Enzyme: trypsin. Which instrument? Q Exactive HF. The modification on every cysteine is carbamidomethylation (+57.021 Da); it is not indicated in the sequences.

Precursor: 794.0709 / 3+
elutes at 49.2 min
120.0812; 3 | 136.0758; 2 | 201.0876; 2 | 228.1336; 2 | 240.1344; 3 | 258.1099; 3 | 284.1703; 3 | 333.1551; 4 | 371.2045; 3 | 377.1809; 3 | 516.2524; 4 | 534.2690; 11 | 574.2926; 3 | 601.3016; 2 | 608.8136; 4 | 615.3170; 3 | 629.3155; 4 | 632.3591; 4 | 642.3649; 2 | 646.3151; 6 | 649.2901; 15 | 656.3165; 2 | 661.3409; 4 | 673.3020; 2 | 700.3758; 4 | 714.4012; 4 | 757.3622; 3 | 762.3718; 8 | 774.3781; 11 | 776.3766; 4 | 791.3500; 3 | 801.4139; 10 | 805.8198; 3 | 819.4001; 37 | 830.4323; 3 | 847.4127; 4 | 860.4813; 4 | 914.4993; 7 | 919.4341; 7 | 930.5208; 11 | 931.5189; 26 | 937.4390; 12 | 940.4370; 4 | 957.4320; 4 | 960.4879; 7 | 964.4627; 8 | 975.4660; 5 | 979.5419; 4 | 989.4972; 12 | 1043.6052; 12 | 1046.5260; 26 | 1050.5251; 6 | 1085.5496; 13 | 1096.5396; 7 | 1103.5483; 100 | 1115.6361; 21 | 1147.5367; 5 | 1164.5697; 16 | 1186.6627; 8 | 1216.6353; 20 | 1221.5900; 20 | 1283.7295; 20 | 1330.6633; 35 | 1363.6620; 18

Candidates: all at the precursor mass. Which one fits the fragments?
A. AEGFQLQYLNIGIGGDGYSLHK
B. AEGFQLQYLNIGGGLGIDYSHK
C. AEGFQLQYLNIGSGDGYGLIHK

B, sequence AEGFQLQYLNIGGGLGIDYSHK. Series b and y, matched ions: 14 for A, 19 for B and 13 for C.

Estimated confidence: confident
Interpreted peaks:
| m/z | ion |
|---|---|
| 284.17 | y2 |
| 371.20 | y3 |
| 534.27 | y4 |
| 649.29 | y5 |
| 762.37 | y6 |
| 819.40 | y7 |
| 989.50 | y9 |
| 1046.53 | y10 |
| 1103.55 | y11 |
| 1216.64 | y12 |
| 608.81 | y12^2+ |
| 1330.66 | y13 |
| 201.09 | b2 |
| 258.11 | b3 |
| 646.32 | b6 |
| 774.38 | b7 |
| 937.44 | b8 |
| 1050.53 | b9 |
| 1164.57 | b10 |
| 516.25 | y4-H2O |
| 1085.55 | y11-H2O |
| 757.36 | b7-NH3 |
| 919.43 | b8-H2O |
| 1147.54 | b10-NH3 |
| 228.13 | internal-LN |
| 333.16 | internal-GFQ |
| 120.08 | imm(F) |
| 136.08 | imm(Y) |